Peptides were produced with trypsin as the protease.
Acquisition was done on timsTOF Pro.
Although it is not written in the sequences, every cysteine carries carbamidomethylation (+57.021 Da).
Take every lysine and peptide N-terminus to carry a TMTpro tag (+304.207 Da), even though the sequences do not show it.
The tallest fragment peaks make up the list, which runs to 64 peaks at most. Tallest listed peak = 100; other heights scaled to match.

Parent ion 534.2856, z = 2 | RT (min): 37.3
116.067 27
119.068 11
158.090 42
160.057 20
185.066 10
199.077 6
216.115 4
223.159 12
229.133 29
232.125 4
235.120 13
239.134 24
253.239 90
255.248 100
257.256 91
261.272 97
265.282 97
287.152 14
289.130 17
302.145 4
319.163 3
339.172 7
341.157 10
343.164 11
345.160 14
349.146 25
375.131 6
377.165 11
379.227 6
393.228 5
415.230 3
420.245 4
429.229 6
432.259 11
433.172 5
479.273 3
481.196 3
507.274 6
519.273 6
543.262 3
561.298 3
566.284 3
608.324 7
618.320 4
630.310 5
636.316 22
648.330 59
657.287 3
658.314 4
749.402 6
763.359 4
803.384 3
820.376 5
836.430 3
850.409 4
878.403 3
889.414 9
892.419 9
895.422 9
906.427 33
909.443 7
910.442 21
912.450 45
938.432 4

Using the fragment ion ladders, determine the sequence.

In neutral form, the 2+ precursor at m/z 534.2856 has a mass of 1066.557 Da.

Stepping through the y ions from the C-terminus, beginning from water plus a proton (19.018):
y 432.259: +413.241 = a stretch that the mass alone does not identify
y 561.298: +129.039 = E
y 648.330: +87.032 = S
The last y ion falls 419.23 short of MH+, which corresponds to D with the terminal +304.21

b-ion series, N-terminus onward, starting at 1.007 (a proton):
b1 420.245: +419.238 = D with the terminal +304.21
b2 507.274: +87.029 = S
b3 636.316: +129.042 = E
b4 749.402: +113.086 = L/I
b5 836.430: +87.028 = S
Whole peptide (MH+, less water) minus the last b ion: 213.12 = a gap that fits G + R, or N + V (order open)

Reading, N- to C-terminus: DSELS<gap 213.12> (unresolved stretches are given as masses). Mass does not tell L from I, so L stands for either.

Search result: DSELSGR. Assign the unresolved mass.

213.12 = GR (calculated 213.123)
Its calculated mass is 1066.558 Da, and the precursor gives 1066.557.

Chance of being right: 0.98
Peak annotations: 432.259 y4; 561.298 y5; 648.330 y6; 420.245 b1; 507.274 b2; 636.316 b3; 749.402 b4; 836.430 b5; 158.090 y1-NH3; 302.145 y3-NH3; 415.230 y4-NH3; 479.273 a2; 608.324 a3